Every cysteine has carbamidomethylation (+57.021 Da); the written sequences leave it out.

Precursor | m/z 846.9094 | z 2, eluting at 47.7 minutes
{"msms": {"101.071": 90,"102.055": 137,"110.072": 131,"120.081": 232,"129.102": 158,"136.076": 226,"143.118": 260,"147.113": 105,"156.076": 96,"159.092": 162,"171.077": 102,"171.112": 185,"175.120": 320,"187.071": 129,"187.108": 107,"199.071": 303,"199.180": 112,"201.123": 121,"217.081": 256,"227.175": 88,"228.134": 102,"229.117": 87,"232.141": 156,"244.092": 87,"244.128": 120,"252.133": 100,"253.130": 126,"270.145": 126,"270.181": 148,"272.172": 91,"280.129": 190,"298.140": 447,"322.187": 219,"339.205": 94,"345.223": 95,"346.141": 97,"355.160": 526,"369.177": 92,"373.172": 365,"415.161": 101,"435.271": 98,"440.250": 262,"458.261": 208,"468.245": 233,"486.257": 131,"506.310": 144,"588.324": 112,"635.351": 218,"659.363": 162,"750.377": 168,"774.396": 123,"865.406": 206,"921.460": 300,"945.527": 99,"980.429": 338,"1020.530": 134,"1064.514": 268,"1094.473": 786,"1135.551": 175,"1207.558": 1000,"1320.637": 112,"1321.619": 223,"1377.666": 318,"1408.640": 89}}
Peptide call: ESVGILNDDDEALFR 99%
Calculated mass: 1691.8002 Da | Error: +2.4 ppm | Intensity explained: 63% | Cleavages seen: 13 of 14 | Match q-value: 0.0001 | Precursor neutral mass: 1691.804 Da | Order not fixed by the main ion series: E1-S2
Identified fragments: 1207.56 y10, 1094.47 y9, 355.16 b4-H2O, 298.14 b3-H2O, 373.17 b4, 980.43 y8, 175.12 y1, 1377.67 y12, 199.07 b2-H2O, 143.12 GI-CO internal, 217.08 b2, 468.25 b5-H2O, 120.08 immonium F, 322.19 y2, 635.35 y5, 458.26 a5, 865.41 y7, 171.11 GI internal, 750.38 y6, 270.18 VGI internal, 506.31 y4, 102.06 a1, 486.26 b5, 244.13 SVG internal, 1320.64 y11, 199.18 IL-CO internal, 187.11 SV internal, 228.13 LN internal, 435.27 y3, 227.18 IL internal

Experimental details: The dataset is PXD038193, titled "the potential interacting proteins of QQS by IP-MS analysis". The origin of the sample is Arabidopsis thaliana. Experimental condition: material: anthers; time: flower stage 12-15; genotype: wild type; extract: anti-FLAG immunoprecipitation. Digestion: trypsin. Fragment spectra were generated by HCD and measured on LTQ.